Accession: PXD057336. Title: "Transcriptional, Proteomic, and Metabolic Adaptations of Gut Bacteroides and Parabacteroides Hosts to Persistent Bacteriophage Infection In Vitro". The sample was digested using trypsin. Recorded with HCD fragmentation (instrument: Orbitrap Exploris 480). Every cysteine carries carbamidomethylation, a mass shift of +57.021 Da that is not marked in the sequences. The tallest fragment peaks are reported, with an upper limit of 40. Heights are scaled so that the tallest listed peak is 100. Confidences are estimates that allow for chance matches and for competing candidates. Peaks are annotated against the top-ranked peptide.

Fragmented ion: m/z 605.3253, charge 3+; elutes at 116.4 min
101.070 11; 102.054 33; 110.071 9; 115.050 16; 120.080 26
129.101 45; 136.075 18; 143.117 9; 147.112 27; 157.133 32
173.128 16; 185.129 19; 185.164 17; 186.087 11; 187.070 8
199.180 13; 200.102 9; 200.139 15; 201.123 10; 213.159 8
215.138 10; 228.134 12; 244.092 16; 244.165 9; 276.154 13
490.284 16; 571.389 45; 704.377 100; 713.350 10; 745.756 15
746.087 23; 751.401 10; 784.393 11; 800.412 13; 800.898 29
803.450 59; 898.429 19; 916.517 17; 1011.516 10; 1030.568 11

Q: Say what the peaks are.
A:
- 147.112: y1 +K
- 276.154: y2 +E
- 490.284: y4 +TI
- 704.377: y6 +VD
- 803.450: y7 +V
- 916.517: y8 +L
- 1030.568: y9 +N
- 115.050: b2 +GG
- 244.092: b3 +E
- 713.350: b8
- 784.393: b9 +A
- 898.429: b10 +N
- 1011.516: b11 +L
- 129.101: y1-H2O
- 157.133: int LA-CO
- 185.129: int LA
- 185.164: int LV-CO
- 186.087: int AN
- 187.070: int GE
- 200.139: int NL-CO
- 213.159: int LV
- 215.138: int TI
- 228.134: int NL
- 102.054: Imm-E

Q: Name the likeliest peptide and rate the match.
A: GGEGAVELANLVVDTIEK
Confidence: 99%